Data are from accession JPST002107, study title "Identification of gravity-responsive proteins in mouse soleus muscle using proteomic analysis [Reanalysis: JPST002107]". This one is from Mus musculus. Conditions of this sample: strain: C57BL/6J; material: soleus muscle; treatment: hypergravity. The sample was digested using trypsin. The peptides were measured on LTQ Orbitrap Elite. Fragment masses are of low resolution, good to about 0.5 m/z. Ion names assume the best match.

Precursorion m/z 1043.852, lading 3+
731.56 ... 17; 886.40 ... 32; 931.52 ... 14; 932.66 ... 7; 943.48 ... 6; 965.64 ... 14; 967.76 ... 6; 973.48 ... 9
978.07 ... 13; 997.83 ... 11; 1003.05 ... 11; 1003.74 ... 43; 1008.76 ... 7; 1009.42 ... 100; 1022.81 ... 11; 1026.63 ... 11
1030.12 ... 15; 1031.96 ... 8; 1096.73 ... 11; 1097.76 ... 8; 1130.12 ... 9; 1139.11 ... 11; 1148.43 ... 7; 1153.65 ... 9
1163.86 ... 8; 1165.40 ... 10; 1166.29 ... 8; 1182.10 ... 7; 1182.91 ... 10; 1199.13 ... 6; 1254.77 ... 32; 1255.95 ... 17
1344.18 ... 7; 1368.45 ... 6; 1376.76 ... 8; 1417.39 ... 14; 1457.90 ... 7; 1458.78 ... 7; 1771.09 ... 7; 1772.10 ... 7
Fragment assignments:
* 731.56 = y7
* 931.52 = y9
* 1457.90 = y14
* 1771.09 = y17
* 886.40 = y17 2+
* 932.66 = y9 isotope
* 1458.78 = y14 isotope
* 1772.10 = y17 isotope
Top candidate: (cam)-MGVEAVMALLEGTPDTPAC(cam)VVSLSGNQAVR 10% / M(cam)GVEAVMALLEGTPDTPAC(cam)VVSLSGNQAVR 5% / MGVEAVM(cam)ALLEGTPDTPAC(cam)VVSLSGNQAVR 5% / MGVEAVMALLE(cam)GTPDTPAC(cam)VVSLSGNQAVR 5%
Precursor neutral mass: 3128.534 Da